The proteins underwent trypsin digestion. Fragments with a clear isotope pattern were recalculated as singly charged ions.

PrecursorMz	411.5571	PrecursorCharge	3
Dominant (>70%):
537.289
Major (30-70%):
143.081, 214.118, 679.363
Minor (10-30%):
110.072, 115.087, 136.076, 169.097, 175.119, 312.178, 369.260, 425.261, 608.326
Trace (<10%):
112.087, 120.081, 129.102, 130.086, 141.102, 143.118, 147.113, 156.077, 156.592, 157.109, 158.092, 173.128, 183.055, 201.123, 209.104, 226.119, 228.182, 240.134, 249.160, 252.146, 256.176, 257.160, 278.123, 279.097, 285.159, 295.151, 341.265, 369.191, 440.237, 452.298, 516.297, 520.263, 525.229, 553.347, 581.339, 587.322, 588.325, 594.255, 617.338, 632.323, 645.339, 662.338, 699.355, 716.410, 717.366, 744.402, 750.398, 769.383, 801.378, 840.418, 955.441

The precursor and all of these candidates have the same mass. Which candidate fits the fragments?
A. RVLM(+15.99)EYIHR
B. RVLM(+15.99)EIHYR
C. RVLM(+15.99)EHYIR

Option: A; peptide: RVLM(+15.99)EYIHR.

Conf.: 0.99
What each peak is:
110.072 Imm-H
112.087 Imm-R-NH3
120.081 b2-NH3²⁺
136.076 Imm-Y
156.592 y2²⁺
157.109 y1-H2O
158.092 y1-NH3
175.119 y1
228.182 a2
256.176 b2
295.151 y2-NH3
312.178 y2
341.265 a3
369.260 b3
425.261 y3
452.298 b4-CH4SO
516.297 b4
581.339 b5-CH4SO
588.325 y4
645.339 b5
699.355 y5-H2O
717.366 y5
744.402 b6-CH4SO